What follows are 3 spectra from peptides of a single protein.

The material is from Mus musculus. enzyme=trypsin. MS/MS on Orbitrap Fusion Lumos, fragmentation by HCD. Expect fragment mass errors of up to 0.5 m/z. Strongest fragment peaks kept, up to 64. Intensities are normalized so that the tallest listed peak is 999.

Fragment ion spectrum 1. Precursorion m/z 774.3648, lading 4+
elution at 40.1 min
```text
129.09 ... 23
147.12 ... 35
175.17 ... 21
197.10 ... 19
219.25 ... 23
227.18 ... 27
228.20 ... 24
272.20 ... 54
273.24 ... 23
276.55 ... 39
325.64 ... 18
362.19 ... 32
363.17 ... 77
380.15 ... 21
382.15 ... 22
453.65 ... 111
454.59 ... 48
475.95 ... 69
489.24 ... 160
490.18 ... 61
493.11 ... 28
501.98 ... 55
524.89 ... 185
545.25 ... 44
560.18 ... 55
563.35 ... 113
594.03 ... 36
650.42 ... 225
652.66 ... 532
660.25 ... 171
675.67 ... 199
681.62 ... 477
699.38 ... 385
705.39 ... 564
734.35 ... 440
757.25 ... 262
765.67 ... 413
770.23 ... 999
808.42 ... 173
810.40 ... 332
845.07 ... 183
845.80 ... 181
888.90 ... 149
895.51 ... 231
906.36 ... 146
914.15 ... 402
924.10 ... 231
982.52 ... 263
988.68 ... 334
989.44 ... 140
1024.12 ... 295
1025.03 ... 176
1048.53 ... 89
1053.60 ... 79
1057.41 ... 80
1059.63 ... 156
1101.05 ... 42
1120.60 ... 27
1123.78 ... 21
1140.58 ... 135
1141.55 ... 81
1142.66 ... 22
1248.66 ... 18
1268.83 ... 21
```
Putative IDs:
1. SRSDVDMDAAAEATRLHQSASSSASSLSTR: 0.99
Ions assigned:
```text
129.09 ... 23 n/a
147.12 ... 35 n/a
175.17 ... 21 y1
197.10 ... 19 n/a
219.25 ... 23 n/a
227.18 ... 27 b2-NH3
228.20 ... 24 n/a
272.20 ... 54 n/a
273.24 ... 23 n/a
276.55 ... 39 n/a
325.64 ... 18 n/a
362.19 ... 32 n/a
363.17 ... 77 y3
380.15 ... 21 n/a
382.15 ... 22 n/a
453.65 ... 111 b8++
454.59 ... 48 n/a
475.95 ... 69 n/a
489.24 ... 160 b9++
490.18 ... 61 n/a
493.11 ... 28 n/a
501.98 ... 55 n/a
524.89 ... 185 b10++
545.25 ... 44 n/a
560.18 ... 55 b11++
563.35 ... 113 y5
594.03 ... 36 n/a
650.42 ... 225 y6
652.66 ... 532 b18+++
660.25 ... 171 b6 or b13++
675.67 ... 199 n/a
681.62 ... 477 b19+++
699.38 ... 385 n/a
705.39 ... 564 b20+++
734.35 ... 440 b21+++
757.25 ... 262 n/a
765.67 ... 413 n/a
770.23 ... 999 precursor-H2O++++
808.42 ... 173 y8
810.40 ... 332 n/a
845.07 ... 183 n/a
845.80 ... 181 b16++
888.90 ... 149 y17++
895.51 ... 231 y9
906.36 ... 146 b8
914.15 ... 402 b17++
924.10 ... 231 y18++
982.52 ... 263 y10
988.68 ... 334 y19++
989.44 ... 140 n/a
1024.12 ... 295 y20++
1025.03 ... 176 n/a
1048.53 ... 89 n/a
1053.60 ... 79 y11
1057.41 ... 80 n/a
1059.63 ... 156 y21++
1101.05 ... 42 n/a
1120.60 ... 27 n/a
1123.78 ... 21 n/a
1140.58 ... 135 y12
1141.55 ... 81 y12 M+1
1142.66 ... 22 n/a
1248.66 ... 18 b12
1268.83 ... 21 n/a
```

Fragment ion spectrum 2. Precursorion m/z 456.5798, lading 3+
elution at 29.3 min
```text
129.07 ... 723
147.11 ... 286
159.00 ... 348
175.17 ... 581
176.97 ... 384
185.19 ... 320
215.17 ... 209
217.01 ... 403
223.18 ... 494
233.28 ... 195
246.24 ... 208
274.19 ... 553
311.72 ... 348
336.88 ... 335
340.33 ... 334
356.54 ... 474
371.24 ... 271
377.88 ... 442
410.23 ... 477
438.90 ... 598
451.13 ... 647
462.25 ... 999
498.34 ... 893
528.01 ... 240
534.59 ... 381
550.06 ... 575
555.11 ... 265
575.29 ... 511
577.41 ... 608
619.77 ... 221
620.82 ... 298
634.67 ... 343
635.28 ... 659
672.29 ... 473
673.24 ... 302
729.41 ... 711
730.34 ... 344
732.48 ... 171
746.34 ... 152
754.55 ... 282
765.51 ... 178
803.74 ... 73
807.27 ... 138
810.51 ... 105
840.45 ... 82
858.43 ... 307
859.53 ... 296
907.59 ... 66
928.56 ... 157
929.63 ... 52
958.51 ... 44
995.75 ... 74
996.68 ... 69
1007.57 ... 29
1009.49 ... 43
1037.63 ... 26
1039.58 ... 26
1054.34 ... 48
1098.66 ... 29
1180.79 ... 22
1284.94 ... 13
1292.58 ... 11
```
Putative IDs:
1. KMIHEGPLTWR: 0.99
Ions assigned:
```text
129.07 ... 723 n/a
147.11 ... 286 n/a
159.00 ... 348 immonium W
175.17 ... 581 y1
176.97 ... 384 n/a
185.19 ... 320 n/a
215.17 ... 209 n/a
217.01 ... 403 n/a
223.18 ... 494 n/a
233.28 ... 195 n/a
246.24 ... 208 n/a
274.19 ... 553 n/a
311.72 ... 348 n/a
336.88 ... 335 y5++
340.33 ... 334 n/a
356.54 ... 474 n/a
371.24 ... 271 n/a
377.88 ... 442 n/a
410.23 ... 477 n/a
438.90 ... 598 n/a
451.13 ... 647 n/a
462.25 ... 999 y3
498.34 ... 893 y8++
528.01 ... 240 n/a
534.59 ... 381 n/a
550.06 ... 575 n/a
555.11 ... 265 y9++
575.29 ... 511 y4
577.41 ... 608 n/a
619.77 ... 221 n/a
620.82 ... 298 y10++
634.67 ... 343 n/a
635.28 ... 659 n/a
672.29 ... 473 y5
673.24 ... 302 n/a
729.41 ... 711 y6
730.34 ... 344 y6 M+1
732.48 ... 171 n/a
746.34 ... 152 n/a
754.55 ... 282 n/a
765.51 ... 178 n/a
803.74 ... 73 n/a
807.27 ... 138 n/a
810.51 ... 105 n/a
840.45 ... 82 y7-H2O
858.43 ... 307 y7
859.53 ... 296 n/a
907.59 ... 66 n/a
928.56 ... 157 n/a
929.63 ... 52 n/a
958.51 ... 44 n/a
995.75 ... 74 n/a
996.68 ... 69 n/a
1007.57 ... 29 b9
1009.49 ... 43 n/a
1037.63 ... 26 n/a
1039.58 ... 26 n/a
1054.34 ... 48 n/a
1098.66 ... 29 n/a
1180.79 ... 22 n/a
1284.94 ... 13 n/a
1292.58 ... 11 n/a
```

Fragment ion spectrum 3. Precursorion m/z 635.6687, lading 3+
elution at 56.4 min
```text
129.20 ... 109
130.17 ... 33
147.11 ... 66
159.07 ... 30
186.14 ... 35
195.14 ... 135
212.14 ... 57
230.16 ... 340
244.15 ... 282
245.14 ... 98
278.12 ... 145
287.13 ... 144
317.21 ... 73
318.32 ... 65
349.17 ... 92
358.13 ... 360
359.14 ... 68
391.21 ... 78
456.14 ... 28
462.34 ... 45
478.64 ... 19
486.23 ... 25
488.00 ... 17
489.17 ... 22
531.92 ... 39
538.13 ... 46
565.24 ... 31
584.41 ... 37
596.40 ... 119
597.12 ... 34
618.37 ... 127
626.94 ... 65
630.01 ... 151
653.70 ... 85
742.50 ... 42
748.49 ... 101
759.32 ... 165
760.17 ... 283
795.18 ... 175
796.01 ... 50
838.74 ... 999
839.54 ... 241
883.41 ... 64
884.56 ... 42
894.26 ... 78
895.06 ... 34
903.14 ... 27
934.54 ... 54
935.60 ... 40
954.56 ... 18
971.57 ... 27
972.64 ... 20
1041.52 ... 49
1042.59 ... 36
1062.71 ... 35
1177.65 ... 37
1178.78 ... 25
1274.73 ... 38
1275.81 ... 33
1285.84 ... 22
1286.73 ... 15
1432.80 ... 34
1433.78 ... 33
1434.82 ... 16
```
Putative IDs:
1. TQSAPDKDKWLPFFPK: 0.99
Ions assigned:
```text
129.20 ... 109 y1-H2O
130.17 ... 33 n/a
147.11 ... 66 y1
159.07 ... 30 immonium W
186.14 ... 35 n/a
195.14 ... 135 n/a
212.14 ... 57 b2-H2O
230.16 ... 340 b2
244.15 ... 282 y2
245.14 ... 98 n/a
278.12 ... 145 n/a
287.13 ... 144 n/a
317.21 ... 73 b3
318.32 ... 65 n/a
349.17 ... 92 n/a
358.13 ... 360 n/a
359.14 ... 68 n/a
391.21 ... 78 y3
456.14 ... 28 n/a
462.34 ... 45 n/a
478.64 ... 19 n/a
486.23 ... 25 b9++
488.00 ... 17 n/a
489.17 ... 22 n/a
531.92 ... 39 y8++
538.13 ... 46 n/a
565.24 ... 31 n/a
584.41 ... 37 n/a
596.40 ... 119 y15-H2O+++ or y15-NH3+++
597.12 ... 34 n/a
618.37 ... 127 y5-NH3
626.94 ... 65 b11-H2O++
630.01 ... 151 precursor-H2O+++
653.70 ... 85 y10++
742.50 ... 42 n/a
748.49 ... 101 y6
759.32 ... 165 y12++
760.17 ... 283 n/a
795.18 ... 175 y13++
796.01 ... 50 n/a
838.74 ... 999 y14++
839.54 ... 241 n/a
883.41 ... 64 n/a
884.56 ... 42 n/a
894.26 ... 78 n/a
895.06 ... 34 n/a
903.14 ... 27 n/a
934.54 ... 54 y7
935.60 ... 40 y7 M+1
954.56 ... 18 n/a
971.57 ... 27 b9
972.64 ... 20 b9 M+1
1041.52 ... 49 n/a
1042.59 ... 36 n/a
1062.71 ... 35 y8
1177.65 ... 37 y9
1178.78 ... 25 y9 M+1
1274.73 ... 38 n/a
1275.81 ... 33 n/a
1285.84 ... 22 n/a
1286.73 ... 15 n/a
1432.80 ... 34 n/a
1433.78 ... 33 n/a
1434.82 ... 16 n/a
```

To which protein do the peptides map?
Rho guanine nucleotide exchange factor 11 (Arhgef11, Q68FM7).